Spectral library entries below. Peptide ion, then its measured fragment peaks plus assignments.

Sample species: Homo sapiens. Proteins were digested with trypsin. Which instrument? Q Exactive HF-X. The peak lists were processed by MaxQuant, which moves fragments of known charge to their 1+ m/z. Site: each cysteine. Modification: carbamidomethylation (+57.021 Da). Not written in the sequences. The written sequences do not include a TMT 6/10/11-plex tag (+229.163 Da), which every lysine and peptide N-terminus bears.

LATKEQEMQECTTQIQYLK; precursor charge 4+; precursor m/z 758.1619
101.071 20 Imm-Q
110.072 19
133.043 17 Imm-C(cam)
136.076 17 Imm-Y
185.093 10
230.114 10 int TQ
230.171 58 intact tag
242.151 9 int QI
343.255 10 b1
376.277 88 y1
489.361 66 y2
652.425 61 y3
762.474 15 y4-H2O
763.457 16 y4-NH3
780.484 35 y4
872.599 11 b4
893.569 14 y5
1001.642 18 b5
1129.701 29 b6
1230.750 11 a7
1258.745 100 b7
1261.775 9
1332.811 15
1389.786 61 b8
1406.812 8
1469.869 17
1489.850 15 a9
1517.845 70 b9
1618.893 14 a10
1646.888 88 b10
1715.910 14
1778.924 20 a11
1806.918 29 b11
1889.955 15 b12-H2O
1907.968 12 b12
1972.990 8
1991.006 27 b13-H2O
2009.018 10 b13
2026.041 9
2137.075 10 b14
P(correct): 99%

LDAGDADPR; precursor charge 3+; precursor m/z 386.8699
110.072 9
112.087 4 Imm-R-NH3
115.087 3
116.071 3
140.082 3
141.066 4
145.061 1 int GD-CO
157.109 1 y1-H2O
158.093 7 y1-NH3
159.077 5 int DA-CO
173.056 2 int GD
175.120 36 y1
187.072 3 int DA
198.088 1
229.130 2
230.171 25 intact tag
248.182 3
254.162 3 y2-H2O
255.146 7 y2-NH3
272.173 100 y2
273.213 1
301.208 4
315.260 5 a1
343.255 11 b1
360.282 1
376.277 2
414.293 11
458.282 50 b2
501.325 3 a3
527.377 8
529.320 13 b3
543.363 1
586.342 9 b4
598.414 2
614.399 1
615.399 7
617.409 3
618.408 5
701.369 10 b5
772.526 34
P(correct): 99%

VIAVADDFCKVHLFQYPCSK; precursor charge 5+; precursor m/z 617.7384
101.071 7 Imm-Q
110.071 58 Imm-H
115.087 14
120.081 27 Imm-F
133.043 7 Imm-C(cam)
136.076 82 Imm-Y
159.092 8
230.096 10 int PC-CO
230.171 61 intact tag
251.151 9 int HL
258.091 7 int PC
329.240 23 b1
376.276 48 y1
427.288 7
442.324 24 b2
463.309 100 y2
505.319 10
513.361 54 b3
514.320 8
612.430 35 b4
623.340 64 y3
683.467 13 b5
720.392 72 y4
798.495 10 b6
913.521 24 b7
1317.809 7
1549.885 11 a10
1577.880 56 b10
1648.953 16 a11
1676.948 92 b11
1786.012 47 a12
1814.007 98 b12
1899.095 10 a13
1927.090 39 b13
2046.164 12 a14
2074.164 38 b14
2091.185 18
2174.224 9 a15
2202.219 39 b15
2321.290 7
P(correct): 99%

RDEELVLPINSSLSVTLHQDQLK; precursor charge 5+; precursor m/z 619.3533
110.071 20 Imm-H
120.081 8
136.076 8
159.113 3
173.129 4 int SL-CO
175.119 4
183.150 8 int LP-CO
201.124 4 int SL
211.145 4 int LP
230.171 15 intact tag
251.151 4 b2++
266.125 4 int HQ
270.146 6 int SSL-H2O
288.156 5 int SSL
325.188 6 int PIN
376.277 19 y1
489.361 8 y2
617.420 8 y3
732.448 12 y4
759.385 12 b4
844.476 7 a5
860.506 13 y5
872.469 24 b5
943.543 16 a6
971.538 60 b6
997.565 26 y6
1056.629 10 a7
1084.623 100 b7
1110.649 6 y7
1181.675 20 b8
1211.697 8 y8
1237.699 8
1294.759 17 b9
1310.767 4 y9
1397.799 12 y10
1408.802 6 b10
1477.824 4 b11-H2O
1510.883 4 y11
1564.855 4 b12-H2O
1857.147 9
P(correct): 99%

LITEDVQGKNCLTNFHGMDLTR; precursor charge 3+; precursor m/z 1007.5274
110.071 15 Imm-H
173.150 9
175.119 38 y1
176.160 6
186.153 6
188.160 6
230.171 100 intact tag
276.167 7 y2
315.260 32 a1
343.255 65 b1
389.251 55 y3
428.344 7 a2
456.339 27 b2
504.278 6 y4
557.387 9 b3
686.430 7 b4
692.340 19 y6
801.457 36 b5
829.400 14 y7
900.525 7 b6
976.467 6 y8
1090.511 7 y9
1191.559 9 y10
1442.866 7 b9
1556.908 6 b10
1579.718 6
1688.944 7 a11
1716.939 7 b11
1993.999 9
2046.118 10
2193.186 6
2221.128 16
2566.245 8
2633.333 13
2679.330 8
2847.428 14
2864.450 11
2866.454 24
3004.558 19
3021.579 76
P(correct): 99%